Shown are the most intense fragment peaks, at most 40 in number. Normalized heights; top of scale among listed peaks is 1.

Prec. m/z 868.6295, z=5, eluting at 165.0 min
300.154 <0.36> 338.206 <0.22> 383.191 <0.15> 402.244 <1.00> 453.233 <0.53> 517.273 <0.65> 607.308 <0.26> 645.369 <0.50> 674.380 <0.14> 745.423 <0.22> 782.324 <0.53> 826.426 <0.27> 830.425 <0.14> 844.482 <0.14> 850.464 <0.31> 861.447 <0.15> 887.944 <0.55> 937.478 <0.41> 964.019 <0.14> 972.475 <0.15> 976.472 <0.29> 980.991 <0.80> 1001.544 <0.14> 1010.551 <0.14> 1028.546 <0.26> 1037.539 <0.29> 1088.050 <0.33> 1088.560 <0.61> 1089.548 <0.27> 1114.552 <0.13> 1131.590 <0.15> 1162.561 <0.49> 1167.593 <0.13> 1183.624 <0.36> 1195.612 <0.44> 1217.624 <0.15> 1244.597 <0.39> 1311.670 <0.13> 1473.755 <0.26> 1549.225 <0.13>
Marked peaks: internal LDA = 300.15; b3-H2O = 338.21; y4 = 402.24; b4-H2O = 453.23; y5 = 517.27; y6 = 645.37; y15++ = 830.43; y8 = 861.45; y16++ = 887.94; y17++ = 937.48; y18-NH3++ = 972.48; y9 = 976.47; y18++ = 980.99; y19-H2O++ = 1028.55; y19++ = 1037.54; y20++ = 1088.05; y20++ iso1 = 1088.56; y10 = 1089.55; b11 = 1114.55; y21++ = 1162.56; y11 = 1217.62; y28++ = 1549.23
Proposed peptide: EILDATAEALSKPSPSLEYC(mmts)TLSVDEALEKLDTDKN(deam)GGLR 90%
Theoretical neutral mass: 4338.1135 Da; Error: -0.5 ppm; Bond coverage: 16 of 39; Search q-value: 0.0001; Source protein: Calcium-transporting ATPase 1 (PMR1, P13586); Organism: Saccharomyces cerevisiae; Order taken from the database: E1-S11, P13-Y19, E26-E29, T33-D34, G37-R40

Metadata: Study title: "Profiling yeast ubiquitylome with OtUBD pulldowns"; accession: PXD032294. Species sampled: Saccharomyces cerevisiae. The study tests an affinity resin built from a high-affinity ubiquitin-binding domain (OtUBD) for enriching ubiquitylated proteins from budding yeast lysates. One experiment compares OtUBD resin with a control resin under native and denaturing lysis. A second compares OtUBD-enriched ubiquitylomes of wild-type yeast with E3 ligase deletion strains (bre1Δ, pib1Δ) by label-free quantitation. Experimental condition: material: whole cell lysate, affinity pulldown eluate; medium: YPD; time: mid-exponential phase. The digesting enzyme was trypsin. Mass spectrometer: Q Exactive.